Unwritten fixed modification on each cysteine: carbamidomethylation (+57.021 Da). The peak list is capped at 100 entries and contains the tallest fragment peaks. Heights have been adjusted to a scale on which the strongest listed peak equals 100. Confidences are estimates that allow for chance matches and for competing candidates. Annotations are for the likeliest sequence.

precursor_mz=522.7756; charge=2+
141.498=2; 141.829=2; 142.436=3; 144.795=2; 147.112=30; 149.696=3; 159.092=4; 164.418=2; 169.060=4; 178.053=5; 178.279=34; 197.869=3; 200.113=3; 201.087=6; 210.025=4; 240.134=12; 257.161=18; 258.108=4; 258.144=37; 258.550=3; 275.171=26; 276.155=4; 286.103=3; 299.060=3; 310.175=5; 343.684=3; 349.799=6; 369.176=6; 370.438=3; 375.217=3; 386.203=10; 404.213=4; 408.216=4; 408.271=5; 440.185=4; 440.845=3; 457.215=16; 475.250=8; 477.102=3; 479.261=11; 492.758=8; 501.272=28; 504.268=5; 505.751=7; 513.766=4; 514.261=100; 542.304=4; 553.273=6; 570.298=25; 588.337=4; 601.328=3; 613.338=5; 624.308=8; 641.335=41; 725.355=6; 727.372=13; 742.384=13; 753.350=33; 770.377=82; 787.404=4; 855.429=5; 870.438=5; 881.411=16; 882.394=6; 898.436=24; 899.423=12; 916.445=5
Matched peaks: [(147.112, "y1 +K"), (275.171, "y2 +Q"), (404.213, "y3 +E"), (475.250, "y4 +A"), (588.337, "y5 +I"), (200.113, "b1 +(+43.01)-R"), (457.215, "b3 +QE"), (570.298, "b4 +I"), (641.335, "b5 +A"), (770.377, "b6 +E"), (898.436, "b7 +Q"), (257.161, "y2-H2O"), (258.144, "y2-NH3"), (386.203, "y3-H2O"), (440.185, "b3-NH3"), (553.273, "b4-NH3"), (624.308, "b5-NH3"), (753.350, "b6-NH3"), (881.411, "b7-NH3"), (542.304, "a4"), (613.338, "a5"), (742.384, "a6"), (870.438, "a7"), (513.766, "prec-H2O 2+"), (514.261, "prec-NH3 2+"), (201.087, "int AE"), (258.108, "int QE")]
Interpretation: (+43.01)-RQEIAEQK
Match confidence: 90%
Other possibilities: none found
PTMs: carbamylation on the N-terminus
Chemical formula: C42H73N15O16
Theoretical neutral mass: 1043.5360 Da
Mass error: +0.6 ppm
Neutral mass: 1043.537 Da
Order not shown by the fragments: Q2-E3

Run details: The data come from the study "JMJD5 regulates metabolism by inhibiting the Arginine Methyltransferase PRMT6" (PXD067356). Species in the dataset: Homo sapiens and Mus musculus. Experimental condition: genotype: JMJD5 catalytically dead mutant. Enzymatic digestion was performed using trypsin. Data were collected with HCD fragmentation on Orbitrap Fusion Lumos.